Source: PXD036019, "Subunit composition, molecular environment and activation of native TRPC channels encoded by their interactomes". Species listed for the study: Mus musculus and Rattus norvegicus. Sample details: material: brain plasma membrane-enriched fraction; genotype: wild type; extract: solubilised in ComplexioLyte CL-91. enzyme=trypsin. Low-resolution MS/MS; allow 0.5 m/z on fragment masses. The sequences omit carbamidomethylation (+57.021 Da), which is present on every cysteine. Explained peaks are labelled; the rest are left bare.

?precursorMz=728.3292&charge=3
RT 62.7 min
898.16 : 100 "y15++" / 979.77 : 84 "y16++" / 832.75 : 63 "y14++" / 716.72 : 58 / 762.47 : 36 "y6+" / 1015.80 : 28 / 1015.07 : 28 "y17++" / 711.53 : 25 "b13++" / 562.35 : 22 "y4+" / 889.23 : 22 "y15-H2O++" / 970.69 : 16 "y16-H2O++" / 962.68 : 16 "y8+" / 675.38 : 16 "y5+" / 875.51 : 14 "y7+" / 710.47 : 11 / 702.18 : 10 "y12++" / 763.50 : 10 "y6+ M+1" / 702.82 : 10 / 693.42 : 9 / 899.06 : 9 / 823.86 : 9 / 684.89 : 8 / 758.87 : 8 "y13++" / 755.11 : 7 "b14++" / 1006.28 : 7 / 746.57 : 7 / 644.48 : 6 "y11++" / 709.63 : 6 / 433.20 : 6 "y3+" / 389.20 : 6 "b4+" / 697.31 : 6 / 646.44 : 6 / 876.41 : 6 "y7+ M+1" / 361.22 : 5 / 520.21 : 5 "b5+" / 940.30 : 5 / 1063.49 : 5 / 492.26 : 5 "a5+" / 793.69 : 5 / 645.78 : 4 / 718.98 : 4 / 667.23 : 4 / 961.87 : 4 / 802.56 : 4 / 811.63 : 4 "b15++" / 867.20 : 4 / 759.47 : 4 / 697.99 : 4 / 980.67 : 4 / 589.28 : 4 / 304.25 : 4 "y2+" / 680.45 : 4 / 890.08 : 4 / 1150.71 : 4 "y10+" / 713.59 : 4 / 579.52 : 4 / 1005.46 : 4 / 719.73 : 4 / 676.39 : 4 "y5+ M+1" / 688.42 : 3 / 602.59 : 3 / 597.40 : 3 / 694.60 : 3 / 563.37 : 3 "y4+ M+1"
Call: GPAYMFNDHSTSLSIEEER [very strong, 99%]
Elemental formula: C93H139N25O34S
Calculated monoisotopic mass: 2181.9637 Da
Explained intensity: 66%
Cleavages seen: 15 of 18
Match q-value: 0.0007
Stretches of unproven order: G1-P2, S10-T11, E18-R19